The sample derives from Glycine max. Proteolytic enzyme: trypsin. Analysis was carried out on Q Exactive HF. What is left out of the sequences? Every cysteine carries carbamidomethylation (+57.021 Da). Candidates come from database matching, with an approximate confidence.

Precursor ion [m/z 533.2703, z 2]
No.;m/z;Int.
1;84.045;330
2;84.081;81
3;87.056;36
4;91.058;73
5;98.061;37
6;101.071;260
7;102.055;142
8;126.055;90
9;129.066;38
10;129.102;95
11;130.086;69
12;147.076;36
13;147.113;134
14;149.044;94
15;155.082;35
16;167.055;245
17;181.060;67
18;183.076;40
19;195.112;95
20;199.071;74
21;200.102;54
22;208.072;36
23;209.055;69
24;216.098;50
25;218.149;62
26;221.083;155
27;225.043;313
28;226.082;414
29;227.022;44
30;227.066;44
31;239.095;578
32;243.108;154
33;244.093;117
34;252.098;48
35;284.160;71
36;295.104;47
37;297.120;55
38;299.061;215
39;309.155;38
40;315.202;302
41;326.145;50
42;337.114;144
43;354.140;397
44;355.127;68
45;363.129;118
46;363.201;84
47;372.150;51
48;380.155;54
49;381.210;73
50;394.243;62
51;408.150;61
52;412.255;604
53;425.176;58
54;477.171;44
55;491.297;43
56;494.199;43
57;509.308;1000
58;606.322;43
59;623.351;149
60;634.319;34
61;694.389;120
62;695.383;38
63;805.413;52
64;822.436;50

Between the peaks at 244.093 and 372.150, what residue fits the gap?
A residue mass of 128.059, that of glutamine (Q), matches the observed gap of 128.057.

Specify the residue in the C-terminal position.
Lysine (K).

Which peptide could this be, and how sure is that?
ENQANPPPAK
Estimated confidence: confident

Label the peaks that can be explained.
84.045: Imm-E-H2O
84.081: Imm-K-NH3
87.056: Imm-N
101.071: Imm-Q
102.055: a1
129.102: y1-H2O
130.086: y1-NH3
147.113: y1
195.112: int. PP
200.102: int. QA
216.098: a2
218.149: y2
226.082: b2-H2O
227.066: b2-NH3
243.108: int. NQ
244.093: b2
309.155: int. NPP
315.202: y3
354.140: b3-H2O
355.127: b3-NH3
363.201: int. PPPA
372.150: b3
394.243: y4-H2O
412.255: y4
425.176: b4-H2O
509.308: y5
606.322: y6-NH3
623.351: y6
694.389: y7
805.413: y8-NH3

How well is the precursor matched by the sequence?
The expected m/z is 533.2698, making the error +0.9 ppm.

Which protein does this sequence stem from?
Uncharacterized protein (LOC100305993, I1JBN4), residues 135 to 144; it is shared, with other genes numbering 2.

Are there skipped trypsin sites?
It has none.

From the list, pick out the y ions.
y1, y2, y3, y4, y5, y6 and y7.